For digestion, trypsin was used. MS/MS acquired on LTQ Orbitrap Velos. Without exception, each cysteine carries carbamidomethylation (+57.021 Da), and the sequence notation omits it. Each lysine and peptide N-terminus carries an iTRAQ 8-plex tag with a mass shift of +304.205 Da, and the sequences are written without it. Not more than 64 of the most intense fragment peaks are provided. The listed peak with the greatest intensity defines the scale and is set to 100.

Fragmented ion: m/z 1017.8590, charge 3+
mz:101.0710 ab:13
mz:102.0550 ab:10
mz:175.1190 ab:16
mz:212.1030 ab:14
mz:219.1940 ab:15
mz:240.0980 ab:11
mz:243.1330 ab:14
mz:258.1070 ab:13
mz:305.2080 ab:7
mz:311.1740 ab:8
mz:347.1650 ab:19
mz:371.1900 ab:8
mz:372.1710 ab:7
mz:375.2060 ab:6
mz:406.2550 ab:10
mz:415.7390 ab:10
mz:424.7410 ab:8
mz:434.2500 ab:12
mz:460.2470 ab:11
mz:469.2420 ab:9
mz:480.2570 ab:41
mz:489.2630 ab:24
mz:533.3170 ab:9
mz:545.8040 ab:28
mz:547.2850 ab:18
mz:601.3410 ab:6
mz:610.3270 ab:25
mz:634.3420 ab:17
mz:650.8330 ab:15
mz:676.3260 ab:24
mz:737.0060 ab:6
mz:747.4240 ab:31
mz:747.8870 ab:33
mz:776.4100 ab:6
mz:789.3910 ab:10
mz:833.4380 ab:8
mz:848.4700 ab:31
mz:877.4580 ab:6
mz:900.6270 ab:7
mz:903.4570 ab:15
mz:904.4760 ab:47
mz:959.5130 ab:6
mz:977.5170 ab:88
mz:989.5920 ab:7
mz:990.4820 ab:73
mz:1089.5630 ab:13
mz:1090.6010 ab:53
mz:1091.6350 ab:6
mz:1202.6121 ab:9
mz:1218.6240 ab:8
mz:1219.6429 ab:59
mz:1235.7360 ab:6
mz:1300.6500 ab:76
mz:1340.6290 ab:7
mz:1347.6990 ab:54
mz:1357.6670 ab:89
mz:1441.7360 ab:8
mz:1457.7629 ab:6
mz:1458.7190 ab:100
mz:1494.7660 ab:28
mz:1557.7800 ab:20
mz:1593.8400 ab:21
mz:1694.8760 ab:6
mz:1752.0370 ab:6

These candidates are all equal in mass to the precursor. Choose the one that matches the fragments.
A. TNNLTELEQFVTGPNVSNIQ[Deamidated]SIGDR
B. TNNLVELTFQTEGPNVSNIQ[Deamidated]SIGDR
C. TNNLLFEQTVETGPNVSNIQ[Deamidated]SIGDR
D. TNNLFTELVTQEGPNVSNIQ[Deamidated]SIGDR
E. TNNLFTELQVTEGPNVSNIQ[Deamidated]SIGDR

A = TNNLTELEQFVTGPNVSNIQ[Deamidated]SIGDR. b and y ions matched in the spectrum: 24 for A, 15 for B, 17 for C, 15 for D and 15 for E.

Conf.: 98%
Fragment matches: 101.0710 immonium Q, 102.0550 immonium E, 175.1190 y1, 212.1030 internal PN, 240.0980 internal EQ-H2O, 243.1330 internal EL, 258.1070 internal EQ, 347.1650 y3, 371.1900 internal LEQ, 406.2550 b1, 460.2470 y4, 547.2850 y5, 634.3420 b3, 650.8330 y12 2+, 676.3260 y6, 747.4240 b4, 848.4700 b5, 903.4570 y8, 959.5130 b6-H2O, 977.5170 b6, 990.4820 y9, 1089.5630 y10, 1090.6010 b7, 1202.6121 b8-NH3, 1219.6429 b8, 1300.6500 y12, 1340.6290 y13-NH3, 1347.6990 b9, 1357.6670 y13, 1458.7190 y14, 1494.7660 b10, 1557.7800 y15, 1593.8400 b11, 1694.8760 b12